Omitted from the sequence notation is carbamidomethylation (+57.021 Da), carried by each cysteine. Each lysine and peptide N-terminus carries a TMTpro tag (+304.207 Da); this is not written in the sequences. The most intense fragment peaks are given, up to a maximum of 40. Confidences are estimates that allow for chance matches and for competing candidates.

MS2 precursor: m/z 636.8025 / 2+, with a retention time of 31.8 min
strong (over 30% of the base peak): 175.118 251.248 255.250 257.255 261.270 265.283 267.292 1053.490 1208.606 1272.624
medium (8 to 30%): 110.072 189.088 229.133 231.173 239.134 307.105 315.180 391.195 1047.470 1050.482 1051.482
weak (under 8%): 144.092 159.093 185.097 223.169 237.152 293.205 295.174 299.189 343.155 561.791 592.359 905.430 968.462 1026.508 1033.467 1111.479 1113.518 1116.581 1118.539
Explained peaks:
- 175.118: y1 +R
- 391.195: y3 +SE
- 592.359: a3
Assignment: VSEM[Oxidation]DSER
Probability: 90%
Monoisotopic mass: 1271.5988 Da
Precursor error: -6.6 ppm
Intensity explained: 5%
Measured neutral mass: 1271.590 Da
Order not fixed by the main ion series: V1-D5, S6-E7

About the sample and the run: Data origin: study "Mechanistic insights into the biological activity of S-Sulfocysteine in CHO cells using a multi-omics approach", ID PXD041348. The sample comes from Cricetulus griseus. Experimental condition: run type: fraction series; strain: CHO-K1 GS; material: cells; extract: tryptic peptides, high pH reversed-phase fraction; fraction: fraction 1. The digesting enzyme was trypsin. Mass spectrometer: timsTOF Pro.